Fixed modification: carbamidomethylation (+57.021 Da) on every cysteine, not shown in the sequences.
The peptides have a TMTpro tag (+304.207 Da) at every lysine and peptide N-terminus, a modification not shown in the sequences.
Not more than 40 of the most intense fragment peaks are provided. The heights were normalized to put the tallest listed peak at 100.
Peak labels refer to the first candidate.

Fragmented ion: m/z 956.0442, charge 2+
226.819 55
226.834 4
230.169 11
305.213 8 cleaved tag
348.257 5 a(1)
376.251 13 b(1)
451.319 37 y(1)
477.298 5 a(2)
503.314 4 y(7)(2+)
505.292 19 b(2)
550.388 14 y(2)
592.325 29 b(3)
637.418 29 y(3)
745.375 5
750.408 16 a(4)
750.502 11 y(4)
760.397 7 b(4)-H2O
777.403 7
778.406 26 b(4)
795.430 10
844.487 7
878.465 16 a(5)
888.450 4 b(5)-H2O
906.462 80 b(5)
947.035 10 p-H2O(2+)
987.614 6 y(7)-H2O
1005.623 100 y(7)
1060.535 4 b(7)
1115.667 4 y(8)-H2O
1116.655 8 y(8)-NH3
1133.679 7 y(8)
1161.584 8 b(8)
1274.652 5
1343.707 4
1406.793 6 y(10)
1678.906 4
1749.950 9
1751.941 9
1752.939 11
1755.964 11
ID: AESWQPGTLSVK
Assignment confidence: 0.99
Formula: C74[13C]14H141N17[15N]4O25; Calculated monoisotopic mass: 1910.0759 Da; Error: -1.1 ppm; Share of listed intensity explained: 76%; Backbone bonds with an ion: 10 of 11; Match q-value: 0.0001; Organism: Bdellovibrio bacteriovorus; Order not fixed by the main ion series: P6-G7

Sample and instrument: Sample source (organism): Bdellovibrio bacteriovorus HD100. The sample: strain: HD100 and K-12 MG1655; material: cell pellet; genotype: wild type; medium: Ca/HEPES buffer. Proteins were cut into peptides with trypsin. Instrument for these spectra: Orbitrap Fusion Lumos.